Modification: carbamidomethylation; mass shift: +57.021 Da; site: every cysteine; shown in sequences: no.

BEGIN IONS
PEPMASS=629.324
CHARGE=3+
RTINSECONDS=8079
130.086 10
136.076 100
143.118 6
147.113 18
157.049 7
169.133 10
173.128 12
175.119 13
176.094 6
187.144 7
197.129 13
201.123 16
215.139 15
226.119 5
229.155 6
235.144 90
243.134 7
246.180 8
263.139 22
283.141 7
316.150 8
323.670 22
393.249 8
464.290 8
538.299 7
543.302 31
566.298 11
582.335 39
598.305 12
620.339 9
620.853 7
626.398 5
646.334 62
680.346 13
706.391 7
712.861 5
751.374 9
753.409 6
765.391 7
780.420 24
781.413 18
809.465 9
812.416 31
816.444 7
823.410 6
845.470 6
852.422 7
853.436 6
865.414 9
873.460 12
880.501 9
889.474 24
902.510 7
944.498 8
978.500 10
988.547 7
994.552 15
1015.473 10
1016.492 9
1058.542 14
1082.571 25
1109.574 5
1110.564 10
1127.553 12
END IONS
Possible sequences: {"YVTVDLHNAGGIPQVM[Oxidation]R": 0.99}
Chemical formula: C82H132N24O25S; Monoisotopic mass: 1884.9516 Da; Precursor neutral mass: 1884.950 Da
Marked peaks: [(136.076, "immonium Y"), (173.128, "internal-VT-28"), (175.119, "y1"), (201.123, "internal-VT"), (226.119, "internal-PQ"), (235.144, "a2"), (263.139, "b2"), (316.150, "internal-TVD"), (323.670, "y5^2+"), (582.335, "y5-64"), (598.305, "y11^2+"), (646.334, "y5"), (780.420, "y15-64^2+"), (809.465, "y8-64"), (812.416, "y15^2+"), (816.444, "y7"), (853.436, "y16-17^2+"), (873.460, "y8"), (880.501, "y9-64"), (944.498, "y9"), (1058.542, "y10"), (1127.553, "b11")]

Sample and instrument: Recorded for this sample: organism: Synechococcus; treatment: cyanophage infection. The peptides come from proteins digested with trypsin. The instrument in this experiment was Q Exactive; ions were fragmented by HCD.